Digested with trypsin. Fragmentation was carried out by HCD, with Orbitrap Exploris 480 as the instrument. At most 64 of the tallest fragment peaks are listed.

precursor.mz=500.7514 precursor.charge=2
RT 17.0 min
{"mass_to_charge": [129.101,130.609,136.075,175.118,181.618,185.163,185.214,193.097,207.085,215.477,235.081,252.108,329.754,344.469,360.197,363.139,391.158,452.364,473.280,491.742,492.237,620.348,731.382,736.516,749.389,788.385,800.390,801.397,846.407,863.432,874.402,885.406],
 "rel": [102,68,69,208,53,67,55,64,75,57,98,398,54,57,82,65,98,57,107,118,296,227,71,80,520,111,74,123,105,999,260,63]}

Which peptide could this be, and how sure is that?
HNEFLANR
Assignment confidence: 0.99
Alternative assignments: none

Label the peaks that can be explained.
863.432 y7+ | 749.389 y6+ | 252.108 b2+ | 492.237 precursor-NH3++ | 620.348 y5+ | 175.118 y1+ | 491.742 precursor-H2O++ | 473.280 y4+ | 846.407 y7-NH3+ | 235.081 b2-NH3+ | 391.158 int. NEF | 360.197 y3+ | 731.382 y6-H2O+ | 363.139 b3-H2O+

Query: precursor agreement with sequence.
By calculation the m/z is 500.7516, which means an error of -0.4 ppm.

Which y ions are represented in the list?
y1, y3, y4, y5, y6 and y7.

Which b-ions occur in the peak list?
b2.